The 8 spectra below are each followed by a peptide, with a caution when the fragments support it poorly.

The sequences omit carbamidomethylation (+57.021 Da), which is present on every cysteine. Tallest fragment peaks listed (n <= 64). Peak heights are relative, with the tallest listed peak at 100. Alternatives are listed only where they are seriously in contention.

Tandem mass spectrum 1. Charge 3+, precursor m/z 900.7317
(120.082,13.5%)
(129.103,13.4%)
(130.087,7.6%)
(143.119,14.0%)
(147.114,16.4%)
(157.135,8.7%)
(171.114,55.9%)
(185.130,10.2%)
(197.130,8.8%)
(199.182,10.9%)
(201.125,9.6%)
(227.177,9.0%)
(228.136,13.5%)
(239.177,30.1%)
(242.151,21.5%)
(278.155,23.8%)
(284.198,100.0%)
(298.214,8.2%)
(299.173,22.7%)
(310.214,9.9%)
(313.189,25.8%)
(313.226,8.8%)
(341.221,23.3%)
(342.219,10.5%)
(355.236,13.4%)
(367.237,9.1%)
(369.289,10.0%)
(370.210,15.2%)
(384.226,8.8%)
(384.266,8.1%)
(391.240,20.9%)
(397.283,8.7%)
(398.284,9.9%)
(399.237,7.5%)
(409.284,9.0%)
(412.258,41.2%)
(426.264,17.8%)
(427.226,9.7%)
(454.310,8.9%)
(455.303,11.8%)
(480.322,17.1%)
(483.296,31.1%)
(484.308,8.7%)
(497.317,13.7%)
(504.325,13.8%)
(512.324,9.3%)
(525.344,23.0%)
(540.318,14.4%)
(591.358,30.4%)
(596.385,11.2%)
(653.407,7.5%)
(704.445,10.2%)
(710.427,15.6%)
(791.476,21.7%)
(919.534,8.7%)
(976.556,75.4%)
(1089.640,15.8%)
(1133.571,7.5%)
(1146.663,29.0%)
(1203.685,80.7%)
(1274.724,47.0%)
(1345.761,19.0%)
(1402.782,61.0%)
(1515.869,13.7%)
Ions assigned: -
Rank 1: no confident match

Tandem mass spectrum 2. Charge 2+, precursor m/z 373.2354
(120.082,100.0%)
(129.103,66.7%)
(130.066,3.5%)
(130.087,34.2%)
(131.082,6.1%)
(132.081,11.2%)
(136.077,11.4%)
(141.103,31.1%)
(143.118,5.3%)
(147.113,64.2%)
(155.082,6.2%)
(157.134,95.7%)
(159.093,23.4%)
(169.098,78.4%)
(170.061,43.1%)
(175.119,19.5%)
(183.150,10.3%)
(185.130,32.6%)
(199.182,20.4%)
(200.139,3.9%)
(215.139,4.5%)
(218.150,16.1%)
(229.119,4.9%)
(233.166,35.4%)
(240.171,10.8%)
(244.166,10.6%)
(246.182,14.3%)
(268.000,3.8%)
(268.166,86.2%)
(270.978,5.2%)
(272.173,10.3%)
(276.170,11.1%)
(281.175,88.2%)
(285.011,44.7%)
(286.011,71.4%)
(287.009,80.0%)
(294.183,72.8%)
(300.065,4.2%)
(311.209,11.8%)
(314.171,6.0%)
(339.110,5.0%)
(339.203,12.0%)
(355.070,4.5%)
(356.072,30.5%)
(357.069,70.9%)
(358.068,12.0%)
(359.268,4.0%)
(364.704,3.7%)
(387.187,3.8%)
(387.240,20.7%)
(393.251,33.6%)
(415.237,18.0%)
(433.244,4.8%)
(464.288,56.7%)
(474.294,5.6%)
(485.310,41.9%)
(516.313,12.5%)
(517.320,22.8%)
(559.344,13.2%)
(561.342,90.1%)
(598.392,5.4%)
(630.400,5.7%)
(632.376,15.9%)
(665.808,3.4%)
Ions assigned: imm(F) (120.082), a_2 (157.134), y_5 (561.342), y_5(2+) (281.175), int PAV (268.166), y_2 (294.183), y_1-H2O (129.103), y_1 (147.113), y_4 (464.288), y_1-NH3 (130.087), y_3 (393.251), b_2 (185.130), int PAVF (415.237), y_6 (632.376), int APAV (339.203), y_2-H2O (276.170)
Rank 1: LAPAVFK (95%)
Theoretical neutral mass: 744.4534 Da
Precursor mass error: +3.8 ppm
From protein: Phenylalanine--tRNA ligase alpha subunit, cytoplasmic (At4g39280, Q9T034)
Species: Arabidopsis thaliana

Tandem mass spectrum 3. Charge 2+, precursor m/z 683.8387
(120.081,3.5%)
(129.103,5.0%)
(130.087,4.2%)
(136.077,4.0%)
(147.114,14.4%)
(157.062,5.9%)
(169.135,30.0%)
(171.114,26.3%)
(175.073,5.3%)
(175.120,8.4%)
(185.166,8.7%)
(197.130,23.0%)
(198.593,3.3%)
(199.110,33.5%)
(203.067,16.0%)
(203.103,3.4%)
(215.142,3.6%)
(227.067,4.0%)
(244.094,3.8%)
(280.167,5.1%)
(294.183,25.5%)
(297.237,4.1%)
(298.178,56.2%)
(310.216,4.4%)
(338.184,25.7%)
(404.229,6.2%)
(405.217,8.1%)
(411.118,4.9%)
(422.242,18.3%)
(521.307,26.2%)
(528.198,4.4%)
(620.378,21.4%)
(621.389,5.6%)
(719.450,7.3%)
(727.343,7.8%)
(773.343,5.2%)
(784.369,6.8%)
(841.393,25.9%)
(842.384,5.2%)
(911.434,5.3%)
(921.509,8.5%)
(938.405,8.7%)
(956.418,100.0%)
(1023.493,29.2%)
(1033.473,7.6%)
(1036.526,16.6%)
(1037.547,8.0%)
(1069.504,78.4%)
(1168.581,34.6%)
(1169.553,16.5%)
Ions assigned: -
Rank 1: none found

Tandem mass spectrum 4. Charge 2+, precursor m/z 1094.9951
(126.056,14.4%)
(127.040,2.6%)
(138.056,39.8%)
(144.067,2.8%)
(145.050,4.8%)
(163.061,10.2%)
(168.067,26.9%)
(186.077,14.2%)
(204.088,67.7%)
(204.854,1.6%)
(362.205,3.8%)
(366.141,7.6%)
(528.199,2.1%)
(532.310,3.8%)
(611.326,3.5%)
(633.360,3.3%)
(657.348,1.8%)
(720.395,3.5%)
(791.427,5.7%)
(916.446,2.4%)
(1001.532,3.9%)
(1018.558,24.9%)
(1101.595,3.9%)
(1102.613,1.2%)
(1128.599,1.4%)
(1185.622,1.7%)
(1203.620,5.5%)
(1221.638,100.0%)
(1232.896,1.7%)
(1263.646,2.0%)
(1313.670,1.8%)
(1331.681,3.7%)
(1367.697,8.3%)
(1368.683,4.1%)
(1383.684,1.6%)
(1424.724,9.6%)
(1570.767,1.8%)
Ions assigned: -
Rank 1: none found

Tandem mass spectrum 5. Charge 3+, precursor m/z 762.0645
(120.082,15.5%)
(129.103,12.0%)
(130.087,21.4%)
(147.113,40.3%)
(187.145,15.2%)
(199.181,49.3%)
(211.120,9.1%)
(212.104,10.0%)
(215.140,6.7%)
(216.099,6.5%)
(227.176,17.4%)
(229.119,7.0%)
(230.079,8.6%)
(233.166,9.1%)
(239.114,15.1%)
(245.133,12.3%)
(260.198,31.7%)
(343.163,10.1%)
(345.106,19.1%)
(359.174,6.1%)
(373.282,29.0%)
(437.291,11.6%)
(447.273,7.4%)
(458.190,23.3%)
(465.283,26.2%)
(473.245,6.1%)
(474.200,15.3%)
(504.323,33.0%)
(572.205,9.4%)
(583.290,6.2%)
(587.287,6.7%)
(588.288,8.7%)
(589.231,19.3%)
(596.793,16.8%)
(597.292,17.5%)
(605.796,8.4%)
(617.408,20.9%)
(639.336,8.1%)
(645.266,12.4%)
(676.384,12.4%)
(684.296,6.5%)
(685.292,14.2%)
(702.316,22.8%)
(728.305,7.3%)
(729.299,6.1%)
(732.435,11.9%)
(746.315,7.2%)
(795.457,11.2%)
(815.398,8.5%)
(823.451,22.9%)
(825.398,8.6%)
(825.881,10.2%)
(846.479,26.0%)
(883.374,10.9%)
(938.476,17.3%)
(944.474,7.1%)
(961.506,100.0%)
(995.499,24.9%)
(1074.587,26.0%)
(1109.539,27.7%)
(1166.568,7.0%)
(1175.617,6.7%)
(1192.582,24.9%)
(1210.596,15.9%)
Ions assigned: -
Rank 1: none found

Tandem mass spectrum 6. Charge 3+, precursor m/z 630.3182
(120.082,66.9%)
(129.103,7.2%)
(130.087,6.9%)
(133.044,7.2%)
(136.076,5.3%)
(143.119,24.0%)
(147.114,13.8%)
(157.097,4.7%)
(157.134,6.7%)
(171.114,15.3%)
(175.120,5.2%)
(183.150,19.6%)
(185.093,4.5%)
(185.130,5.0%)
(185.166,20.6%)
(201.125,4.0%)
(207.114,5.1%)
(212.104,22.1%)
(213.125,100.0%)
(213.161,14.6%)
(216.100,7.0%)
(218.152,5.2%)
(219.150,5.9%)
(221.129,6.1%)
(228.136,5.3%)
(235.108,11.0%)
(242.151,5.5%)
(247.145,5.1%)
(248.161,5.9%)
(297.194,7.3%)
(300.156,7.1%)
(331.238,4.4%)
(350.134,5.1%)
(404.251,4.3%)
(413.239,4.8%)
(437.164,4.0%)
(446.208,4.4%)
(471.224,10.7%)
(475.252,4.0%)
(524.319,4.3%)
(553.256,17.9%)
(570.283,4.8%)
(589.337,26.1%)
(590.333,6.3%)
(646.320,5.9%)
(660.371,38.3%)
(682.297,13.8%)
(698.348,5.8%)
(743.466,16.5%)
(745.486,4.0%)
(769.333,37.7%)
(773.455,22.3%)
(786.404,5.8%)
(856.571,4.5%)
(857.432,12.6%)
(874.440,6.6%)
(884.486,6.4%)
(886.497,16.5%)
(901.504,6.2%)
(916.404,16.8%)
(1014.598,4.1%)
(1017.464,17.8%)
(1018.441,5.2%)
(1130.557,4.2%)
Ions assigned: imm(F) (120.082), y_6 (769.333), a_2 (185.166), y_4 (553.256), y_7 (916.404), b_2 (213.161), y_5 (682.297), imm(C(cam)) (133.044), y_1 (175.120), int NTMV (446.208)
Rank 1: IVLNTMVTTFSEFCAR (90%)
Theoretical neutral mass: 1887.9223 Da
Precursor mass error: +5.5 ppm

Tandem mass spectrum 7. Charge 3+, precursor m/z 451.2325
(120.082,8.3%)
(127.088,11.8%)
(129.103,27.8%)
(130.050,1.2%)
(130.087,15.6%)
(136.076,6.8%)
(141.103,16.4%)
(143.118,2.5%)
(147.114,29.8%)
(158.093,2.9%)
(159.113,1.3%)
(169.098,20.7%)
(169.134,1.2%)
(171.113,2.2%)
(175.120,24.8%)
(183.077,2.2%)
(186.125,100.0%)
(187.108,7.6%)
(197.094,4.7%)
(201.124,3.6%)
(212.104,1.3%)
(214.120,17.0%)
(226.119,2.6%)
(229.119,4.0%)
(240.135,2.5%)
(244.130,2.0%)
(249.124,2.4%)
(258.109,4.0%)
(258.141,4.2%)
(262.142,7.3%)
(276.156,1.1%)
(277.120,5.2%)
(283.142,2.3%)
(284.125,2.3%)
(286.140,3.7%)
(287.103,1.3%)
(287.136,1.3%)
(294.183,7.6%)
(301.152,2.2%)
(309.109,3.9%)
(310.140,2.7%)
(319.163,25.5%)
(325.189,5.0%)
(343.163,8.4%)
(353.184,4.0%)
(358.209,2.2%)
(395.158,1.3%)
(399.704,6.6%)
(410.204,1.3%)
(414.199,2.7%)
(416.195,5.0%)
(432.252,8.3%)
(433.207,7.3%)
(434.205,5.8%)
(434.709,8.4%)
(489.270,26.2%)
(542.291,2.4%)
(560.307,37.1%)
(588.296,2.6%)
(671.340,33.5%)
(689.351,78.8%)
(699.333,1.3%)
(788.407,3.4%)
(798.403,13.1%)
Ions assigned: -
Rank 1: unidentified

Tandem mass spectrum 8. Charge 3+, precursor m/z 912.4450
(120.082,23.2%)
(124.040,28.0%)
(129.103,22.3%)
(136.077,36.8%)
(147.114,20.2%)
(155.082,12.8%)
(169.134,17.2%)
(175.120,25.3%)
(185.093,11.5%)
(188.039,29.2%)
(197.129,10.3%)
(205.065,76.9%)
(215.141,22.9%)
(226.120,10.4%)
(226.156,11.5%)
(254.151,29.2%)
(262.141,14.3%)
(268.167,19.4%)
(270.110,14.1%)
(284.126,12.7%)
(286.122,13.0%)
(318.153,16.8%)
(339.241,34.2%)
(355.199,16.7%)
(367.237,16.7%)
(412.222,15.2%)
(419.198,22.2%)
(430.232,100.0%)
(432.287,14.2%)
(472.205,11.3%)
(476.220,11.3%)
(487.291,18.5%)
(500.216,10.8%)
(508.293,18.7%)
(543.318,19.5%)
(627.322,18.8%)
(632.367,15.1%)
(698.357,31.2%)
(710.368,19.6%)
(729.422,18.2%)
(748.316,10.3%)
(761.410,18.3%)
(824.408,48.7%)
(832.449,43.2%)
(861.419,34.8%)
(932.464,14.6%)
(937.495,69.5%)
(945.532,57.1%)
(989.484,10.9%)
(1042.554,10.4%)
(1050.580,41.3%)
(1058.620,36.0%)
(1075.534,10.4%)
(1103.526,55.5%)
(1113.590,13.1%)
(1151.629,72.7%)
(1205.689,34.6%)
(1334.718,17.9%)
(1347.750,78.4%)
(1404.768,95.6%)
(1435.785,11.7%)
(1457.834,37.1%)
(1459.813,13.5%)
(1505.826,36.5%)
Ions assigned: -
Rank 1: unassigned

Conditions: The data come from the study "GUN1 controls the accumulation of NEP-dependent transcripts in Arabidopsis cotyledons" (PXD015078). Taxonomy: Arabidopsis thaliana. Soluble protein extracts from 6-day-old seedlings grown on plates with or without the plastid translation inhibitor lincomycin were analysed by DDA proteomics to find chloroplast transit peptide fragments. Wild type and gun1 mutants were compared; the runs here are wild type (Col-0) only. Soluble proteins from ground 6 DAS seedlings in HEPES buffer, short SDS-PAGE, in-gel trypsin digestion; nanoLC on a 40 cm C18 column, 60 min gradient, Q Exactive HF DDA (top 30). The digestion used trypsin.